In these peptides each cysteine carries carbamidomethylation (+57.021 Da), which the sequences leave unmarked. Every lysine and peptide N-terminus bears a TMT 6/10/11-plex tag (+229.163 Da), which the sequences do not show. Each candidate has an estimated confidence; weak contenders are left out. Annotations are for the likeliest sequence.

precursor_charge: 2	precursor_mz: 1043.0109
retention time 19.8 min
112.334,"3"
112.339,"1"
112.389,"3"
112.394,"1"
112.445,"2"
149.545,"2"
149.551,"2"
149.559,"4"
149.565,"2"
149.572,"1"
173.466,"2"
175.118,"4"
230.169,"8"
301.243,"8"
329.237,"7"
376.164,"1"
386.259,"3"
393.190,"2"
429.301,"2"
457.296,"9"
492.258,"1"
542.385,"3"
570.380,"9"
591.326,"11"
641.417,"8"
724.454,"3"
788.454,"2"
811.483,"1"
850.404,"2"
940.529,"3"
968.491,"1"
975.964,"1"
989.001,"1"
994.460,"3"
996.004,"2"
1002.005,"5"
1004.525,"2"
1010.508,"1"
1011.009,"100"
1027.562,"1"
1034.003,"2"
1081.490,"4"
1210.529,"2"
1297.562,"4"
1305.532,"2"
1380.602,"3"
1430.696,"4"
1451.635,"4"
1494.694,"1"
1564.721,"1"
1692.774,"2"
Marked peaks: 175.118 [y1], 230.169 [whole tag], 301.243 [a1], 329.237 [b1], 376.164 [y3-17], 386.259 [b2], 393.190 [y3], 429.301 [a3], 457.296 [b3], 492.258 [y4], 542.385 [a4], 570.380 [b4], 591.326 [y5], 641.417 [b5], 724.454 [b6-64], 788.454 [b6], 811.483 [b7-64], 850.404 [y8], 940.529 [b8-64], 994.460 [y10], 1004.525 [b8], 1011.009 [p-64^2+], 1027.562 [b9-64], 1034.003 [p-18^2+], 1081.490 [y11], 1210.529 [y12], 1297.562 [y13], 1380.602 [y14-64], 1430.696 [b14-64], 1451.635 [y15-64], 1494.694 [b14], 1564.721 [y16-64], 1692.774 [y18-64]
Best candidate: VGALAM(ox)SESGSGSDVVSMR 0.99
Mass error: -0.4 ppm; Explained intensity: 86%; Cleavages seen: 14 of 18; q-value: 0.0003; Organism: Chaetomium thermophilum; Measured neutral mass: 2084.007 Da

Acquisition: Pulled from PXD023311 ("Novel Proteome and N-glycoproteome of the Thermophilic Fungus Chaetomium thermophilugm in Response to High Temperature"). Taxon: Thermochaetoides thermophila. The sample: strain: CGMCC 3.17990; material: mycelium; medium: CCM medium; time: 3 days growth; temperature: 30, 50 and 55 °C mixed in one TMT set; fraction: 17. Enzyme used for proteolysis: trypsin. Note that the data were acquired on Q Exactive Plus with HCD fragmentation.